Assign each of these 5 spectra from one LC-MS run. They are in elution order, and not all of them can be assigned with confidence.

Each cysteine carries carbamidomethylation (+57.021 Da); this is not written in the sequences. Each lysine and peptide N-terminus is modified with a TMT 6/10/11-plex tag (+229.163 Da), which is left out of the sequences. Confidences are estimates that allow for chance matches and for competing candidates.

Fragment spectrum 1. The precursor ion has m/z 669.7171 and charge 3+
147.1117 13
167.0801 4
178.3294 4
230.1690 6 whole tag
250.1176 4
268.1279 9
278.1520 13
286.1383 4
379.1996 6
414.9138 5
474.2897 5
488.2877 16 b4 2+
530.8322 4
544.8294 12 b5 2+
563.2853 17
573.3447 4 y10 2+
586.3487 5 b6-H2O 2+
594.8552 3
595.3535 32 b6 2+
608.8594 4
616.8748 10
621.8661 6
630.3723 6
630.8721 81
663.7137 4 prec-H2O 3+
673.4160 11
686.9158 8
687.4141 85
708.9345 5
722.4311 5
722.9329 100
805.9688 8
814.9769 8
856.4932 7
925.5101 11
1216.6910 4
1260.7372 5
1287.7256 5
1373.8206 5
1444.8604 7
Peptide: DCKLLTFSLAPQR - very weak

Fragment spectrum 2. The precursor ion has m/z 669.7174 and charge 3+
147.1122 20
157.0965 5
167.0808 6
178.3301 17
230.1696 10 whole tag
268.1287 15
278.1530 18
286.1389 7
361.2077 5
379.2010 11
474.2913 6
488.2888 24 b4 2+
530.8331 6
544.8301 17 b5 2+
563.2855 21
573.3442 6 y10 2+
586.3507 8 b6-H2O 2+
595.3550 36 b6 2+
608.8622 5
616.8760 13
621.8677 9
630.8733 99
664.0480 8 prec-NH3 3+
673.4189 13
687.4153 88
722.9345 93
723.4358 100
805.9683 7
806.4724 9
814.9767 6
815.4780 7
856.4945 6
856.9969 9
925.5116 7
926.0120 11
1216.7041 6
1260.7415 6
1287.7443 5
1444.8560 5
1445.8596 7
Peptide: DCKLLTFSLAPQR - very weak

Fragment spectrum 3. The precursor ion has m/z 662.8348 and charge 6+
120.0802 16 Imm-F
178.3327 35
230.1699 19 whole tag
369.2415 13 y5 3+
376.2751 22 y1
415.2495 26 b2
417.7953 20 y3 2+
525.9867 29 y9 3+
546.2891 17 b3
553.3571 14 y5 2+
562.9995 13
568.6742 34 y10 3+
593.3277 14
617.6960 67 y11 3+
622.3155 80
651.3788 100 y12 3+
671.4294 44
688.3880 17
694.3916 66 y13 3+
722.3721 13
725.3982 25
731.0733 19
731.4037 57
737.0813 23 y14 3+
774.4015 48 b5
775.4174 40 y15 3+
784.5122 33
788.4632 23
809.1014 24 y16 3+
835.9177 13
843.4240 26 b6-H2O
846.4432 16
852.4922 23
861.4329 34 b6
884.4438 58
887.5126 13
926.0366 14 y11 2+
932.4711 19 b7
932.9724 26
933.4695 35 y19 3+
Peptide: QGMDLSANQDEETDQETFQLEIDRDTKK - very strong
Formula: C158[13C]12H274N41[15N]3O62S
Intensity explained: 57%
Organism: Homo sapiens

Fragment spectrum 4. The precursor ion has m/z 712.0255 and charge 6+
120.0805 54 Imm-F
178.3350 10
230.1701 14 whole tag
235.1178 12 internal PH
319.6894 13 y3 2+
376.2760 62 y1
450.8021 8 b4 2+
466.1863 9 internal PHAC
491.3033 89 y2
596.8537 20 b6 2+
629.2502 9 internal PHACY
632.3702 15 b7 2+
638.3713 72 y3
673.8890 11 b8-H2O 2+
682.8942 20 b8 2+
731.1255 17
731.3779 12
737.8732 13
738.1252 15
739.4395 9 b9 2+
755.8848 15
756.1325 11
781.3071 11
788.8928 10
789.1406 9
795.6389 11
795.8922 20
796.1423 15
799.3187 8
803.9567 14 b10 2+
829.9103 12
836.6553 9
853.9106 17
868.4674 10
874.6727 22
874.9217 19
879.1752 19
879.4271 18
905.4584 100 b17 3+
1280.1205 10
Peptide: LAKEYEATLEECCAKDDPHACYSTVFDK - strong
Formula: C175[13C]16H296N40[15N]4O59S3
Intensity explained: 63%
Organism: Bos taurus

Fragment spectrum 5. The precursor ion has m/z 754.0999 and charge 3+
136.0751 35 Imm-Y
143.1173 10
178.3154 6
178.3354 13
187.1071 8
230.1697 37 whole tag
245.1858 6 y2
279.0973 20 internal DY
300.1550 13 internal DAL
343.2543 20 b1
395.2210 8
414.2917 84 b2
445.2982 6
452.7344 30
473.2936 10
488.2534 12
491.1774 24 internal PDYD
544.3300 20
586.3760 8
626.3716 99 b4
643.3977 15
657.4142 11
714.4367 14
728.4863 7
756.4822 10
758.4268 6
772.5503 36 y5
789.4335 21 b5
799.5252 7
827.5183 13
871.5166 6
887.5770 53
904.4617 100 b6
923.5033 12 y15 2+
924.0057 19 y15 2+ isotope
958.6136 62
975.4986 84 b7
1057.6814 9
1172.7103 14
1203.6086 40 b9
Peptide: LAPDYDALDVANKIGII with an M+1 precursor - strong
Formula: C98[13C]8H173N21[15N]2O30
Intensity explained: 64%

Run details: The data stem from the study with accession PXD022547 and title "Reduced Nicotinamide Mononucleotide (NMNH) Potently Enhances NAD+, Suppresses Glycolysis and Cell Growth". Derived from Homo sapiens. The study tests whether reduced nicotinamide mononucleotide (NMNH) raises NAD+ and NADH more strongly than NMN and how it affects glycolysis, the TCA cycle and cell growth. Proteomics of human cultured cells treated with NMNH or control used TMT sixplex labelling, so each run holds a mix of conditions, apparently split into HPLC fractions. The sample was digested using trypsin. MS/MS on Orbitrap Fusion Lumos, fragmentation by HCD.